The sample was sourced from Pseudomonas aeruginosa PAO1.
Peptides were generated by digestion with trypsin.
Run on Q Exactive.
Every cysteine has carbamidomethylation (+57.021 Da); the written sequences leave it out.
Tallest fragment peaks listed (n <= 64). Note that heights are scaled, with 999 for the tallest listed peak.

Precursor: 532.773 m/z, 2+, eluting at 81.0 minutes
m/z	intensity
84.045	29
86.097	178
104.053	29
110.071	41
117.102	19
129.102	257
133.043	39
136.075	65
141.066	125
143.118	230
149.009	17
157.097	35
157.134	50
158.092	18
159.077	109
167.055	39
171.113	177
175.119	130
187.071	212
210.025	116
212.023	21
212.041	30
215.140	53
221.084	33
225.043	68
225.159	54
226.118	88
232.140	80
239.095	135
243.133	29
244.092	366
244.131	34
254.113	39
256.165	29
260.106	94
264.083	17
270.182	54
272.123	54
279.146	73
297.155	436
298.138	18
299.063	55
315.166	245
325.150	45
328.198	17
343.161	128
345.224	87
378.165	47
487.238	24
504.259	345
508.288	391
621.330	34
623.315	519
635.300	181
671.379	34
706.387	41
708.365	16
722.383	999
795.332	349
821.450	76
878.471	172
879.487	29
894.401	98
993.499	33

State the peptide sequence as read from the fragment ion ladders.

The precursor's neutral mass is 1063.531 Da, given m/z 532.773 and charge 2+.

y ladder (C-terminus first), start = water + proton (19.018):
y1 175.119: +156.101 = R
y2 232.140: +57.021 = G
y3 345.224: +113.084 = L/I
y4 508.288: +163.064 = Y
y5 623.315: +115.027 = D
y6 722.383: +99.068 = V
y7 821.450: +99.067 = V
y8 878.471: +57.021 = G
y9 993.499: +115.028 = D
From the last y ion to the whole peptide (MH+): 71.04 = A

b series, read from the N-terminus, starting from a proton (1.007):
b? 187.071: +186.064 = a gap, perhaps W, or A + D, or E + G
b? 244.092: +57.021 = G
b? 343.161: +99.069 = V

Peptide: ADGVVDYLGR | calculated mass: 1063.530 Da. The masses do not tell L from I, so that choice is not read from the ladders.

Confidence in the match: 0.99
Peak assignments: Imm-L/I 86.097; internal GV-CO 129.102; Imm-Y 136.075; internal GV 157.097; y1-NH3 158.092; a2 159.077; y1 175.119; b2 187.071; y2 232.140; b3 244.092; internal GVV 256.165; internal DGV 272.123; a4 315.166; b4-H2O 325.150; y3-NH3 328.198; b4 343.161; y3 345.224; internal VDY 378.165; y4 508.288; y5 623.315; y6 722.383; y7 821.450; y8 878.471; y9 993.499
Further peaks fit a co-eluting peptide: GLVCMPMTR (2+, m/z 532.76): b2 171.113; b3 270.182; y4 504.259; y5 635.300; y6 795.332; y7 894.401